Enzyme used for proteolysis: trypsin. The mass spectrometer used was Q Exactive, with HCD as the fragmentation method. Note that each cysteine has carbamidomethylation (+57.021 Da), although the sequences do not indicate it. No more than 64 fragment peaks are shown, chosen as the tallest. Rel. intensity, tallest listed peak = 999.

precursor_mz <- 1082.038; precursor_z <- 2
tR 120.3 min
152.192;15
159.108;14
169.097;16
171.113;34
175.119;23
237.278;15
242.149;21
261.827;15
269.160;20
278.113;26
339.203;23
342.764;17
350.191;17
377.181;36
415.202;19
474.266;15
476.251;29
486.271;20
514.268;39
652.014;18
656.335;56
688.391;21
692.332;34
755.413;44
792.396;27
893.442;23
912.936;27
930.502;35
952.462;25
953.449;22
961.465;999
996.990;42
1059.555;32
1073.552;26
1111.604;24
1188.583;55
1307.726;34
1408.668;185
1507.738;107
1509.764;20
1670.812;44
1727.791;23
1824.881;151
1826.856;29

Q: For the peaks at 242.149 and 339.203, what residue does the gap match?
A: The distance between the peaks is 97.054, which fits the residue mass of proline (P), 97.053.

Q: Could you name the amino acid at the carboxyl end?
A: R = arginine.

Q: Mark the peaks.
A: 175.119: y1, 474.266: y4, 688.391: y6, 930.502: y9, 1059.555: y10, 1188.583: y11, 1408.668: y13, 1507.738: y14, 1670.812: y15, 1727.791: y16, 1824.881: y17, 912.936: y17^2, 961.465: y18^2, 996.990: y19^2, 171.113: b2, 242.149: b3, 339.203: b4, 656.335: b7, 755.413: b8, 952.462: y18-18^2, 169.097: int. AP, 377.181: int. GYVG, 514.268: int. PPGYV

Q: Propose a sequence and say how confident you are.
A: {"IGAPPGYVGYEEGGQLTEAVR": "secure, 99%"}